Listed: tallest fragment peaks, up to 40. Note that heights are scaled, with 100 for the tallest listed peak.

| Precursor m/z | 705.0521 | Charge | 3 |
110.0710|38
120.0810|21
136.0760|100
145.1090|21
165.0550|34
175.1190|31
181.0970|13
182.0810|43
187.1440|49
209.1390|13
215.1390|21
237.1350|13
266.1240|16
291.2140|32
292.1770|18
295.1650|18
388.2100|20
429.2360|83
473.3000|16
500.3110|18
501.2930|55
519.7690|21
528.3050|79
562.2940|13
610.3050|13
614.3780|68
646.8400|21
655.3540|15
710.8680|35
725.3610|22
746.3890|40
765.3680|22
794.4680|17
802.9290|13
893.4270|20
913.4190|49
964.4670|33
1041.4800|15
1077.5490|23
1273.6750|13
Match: [+144.1021]-FHVPAMQTVHQALLTLY - high, 99%
Chemical formula: C96[13C]3H153N24[15N]O24S; Error: +1.5 ppm; Matched intensity: 57%; Protein: Actin-like 11 (Actl11, Q9D5V1); Measured neutral mass: 2112.134 Da; Peptide ends: one end was not made by the enzyme; Residues the ladder does not order: P4-H10, L14-T15
Labelled peaks:
110.0710 H immonium
120.0810 F immonium
136.0760 Y immonium
145.1090 whole tag
182.0810 y_1
187.1440 internal-LT-CO
209.1390 internal-HV-CO
215.1390 internal-LT
237.1350 internal-HV
266.1240 internal-HQ
292.1770 b_1
295.1650 y_2
429.2360 b_2
500.3110 a_3
519.7690 b_8-H2O^2
528.3050 b_3
646.8400 b_10^2
710.8680 b_11^2
746.3890 b_12^2
802.9290 b_13^2

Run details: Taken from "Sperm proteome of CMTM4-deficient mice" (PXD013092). Source species: Mus musculus. The protease used was trypsin. The experiment used Q Exactive as its mass spectrometer.